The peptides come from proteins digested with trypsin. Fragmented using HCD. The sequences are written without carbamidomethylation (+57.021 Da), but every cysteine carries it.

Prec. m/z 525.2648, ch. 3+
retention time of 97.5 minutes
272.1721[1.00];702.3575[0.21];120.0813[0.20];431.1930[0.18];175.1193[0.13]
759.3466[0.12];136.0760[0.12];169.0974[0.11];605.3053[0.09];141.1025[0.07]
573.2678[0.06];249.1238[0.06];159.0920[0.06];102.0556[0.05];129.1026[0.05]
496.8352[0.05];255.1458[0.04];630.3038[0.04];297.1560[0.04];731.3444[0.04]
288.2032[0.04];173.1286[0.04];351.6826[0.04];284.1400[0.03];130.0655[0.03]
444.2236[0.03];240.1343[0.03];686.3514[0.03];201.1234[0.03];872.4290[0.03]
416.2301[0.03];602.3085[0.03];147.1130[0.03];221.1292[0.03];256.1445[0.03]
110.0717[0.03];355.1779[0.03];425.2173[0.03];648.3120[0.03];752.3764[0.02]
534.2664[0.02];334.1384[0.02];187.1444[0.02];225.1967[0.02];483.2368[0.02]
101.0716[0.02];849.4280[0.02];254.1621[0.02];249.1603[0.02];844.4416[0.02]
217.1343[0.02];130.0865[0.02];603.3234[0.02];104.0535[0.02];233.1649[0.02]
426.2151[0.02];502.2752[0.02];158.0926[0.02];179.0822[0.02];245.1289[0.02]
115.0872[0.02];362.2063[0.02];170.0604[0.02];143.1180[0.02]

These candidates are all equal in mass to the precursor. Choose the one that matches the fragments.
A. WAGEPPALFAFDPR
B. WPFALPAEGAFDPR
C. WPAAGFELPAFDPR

WPAAGFELPAFDPR, option C. Compare the matched b and y ions: 5 for A, 5 for B and 13 for C.

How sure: very strong, 99%
Peak assignments:
- y1, 175.1193
- y2, 272.1721
- y4, 534.2664
- y5, 605.3053
- y6, 702.3575
- y6^2+, 351.6826
- b2, 284.1400
- b3, 355.1779
- b4, 426.2151
- b5, 483.2368
- b6, 630.3038
- b7, 759.3466
- b8, 872.4290
- y1-17, 158.0926
- y2-18, 254.1621
- y2-17, 255.1458
- a2, 256.1445
- a6, 602.3085
- a8, 844.4416
- int PA-28, 141.1025
- int PA, 169.0974
- int PAA, 240.1343
- int PAAG, 297.1560
- int GFE, 334.1384
- int PAFD, 431.1930
- int PAAGF, 444.2236
- int PAAGFE, 573.2678
- imm. E, 102.0556
- imm. F, 120.0813
- imm. W, 159.0920